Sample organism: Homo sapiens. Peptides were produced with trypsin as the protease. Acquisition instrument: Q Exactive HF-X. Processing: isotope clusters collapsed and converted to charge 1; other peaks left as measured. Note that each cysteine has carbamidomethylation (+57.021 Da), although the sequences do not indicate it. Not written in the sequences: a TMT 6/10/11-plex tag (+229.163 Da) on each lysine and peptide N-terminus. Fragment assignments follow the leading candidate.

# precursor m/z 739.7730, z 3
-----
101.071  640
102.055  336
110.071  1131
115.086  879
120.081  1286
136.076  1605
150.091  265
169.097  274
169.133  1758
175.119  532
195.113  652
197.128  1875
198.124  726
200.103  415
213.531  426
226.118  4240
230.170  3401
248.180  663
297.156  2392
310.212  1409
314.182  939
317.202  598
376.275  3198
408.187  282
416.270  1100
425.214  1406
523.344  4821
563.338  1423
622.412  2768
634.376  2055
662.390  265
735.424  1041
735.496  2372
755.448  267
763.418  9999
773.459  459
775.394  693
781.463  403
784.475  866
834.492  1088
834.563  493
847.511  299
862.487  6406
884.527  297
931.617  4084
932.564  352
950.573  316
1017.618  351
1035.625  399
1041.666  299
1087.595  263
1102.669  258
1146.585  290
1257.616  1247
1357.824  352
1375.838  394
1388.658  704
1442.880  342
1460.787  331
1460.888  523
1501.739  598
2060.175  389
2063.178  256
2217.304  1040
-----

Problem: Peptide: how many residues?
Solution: 16 residues in total.

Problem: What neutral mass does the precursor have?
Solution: 2216.297 Da, from (m/z − 1.00728) × 3.

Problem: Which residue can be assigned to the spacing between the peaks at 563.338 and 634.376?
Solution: The gap amounts to 71.038; the matching residue is alanine (A) at residue mass 71.037.

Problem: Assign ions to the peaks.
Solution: 101.07 is imm Q; 102.06 is imm E; 120.08 is imm F; 169.13 is int VP-CO; 197.13 is int VP; 198.12 is int PQ-CO; 200.10 is int QA; 226.12 is int PQ; 230.17 is tag ion; 297.16 is int PQA; 310.21 is int PVL; 317.20 is b1; 376.28 is y1; 416.27 is b2; 425.21 is int PQAQ; 523.34 is y2; 563.34 is b3; 622.41 is y3; 634.38 is b4; 735.42 is a5; 735.50 is y4; 763.42 is b5; 834.49 is a6; 834.56 is y5; 862.49 is b6; 931.62 is y6; 1087.60 is b8; 2217.30 is precursor

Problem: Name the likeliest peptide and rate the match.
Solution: SVFAEVPQAQPVLVFK (99%)

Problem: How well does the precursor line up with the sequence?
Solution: A theoretical m/z of 739.7731 puts the error at -0.1 ppm.

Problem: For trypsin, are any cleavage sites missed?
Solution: None.

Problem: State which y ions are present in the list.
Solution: y1, y2, y3, y4, y5 and y6.

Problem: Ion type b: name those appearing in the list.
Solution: b1, b2, b3, b4, b5, b6 and b8.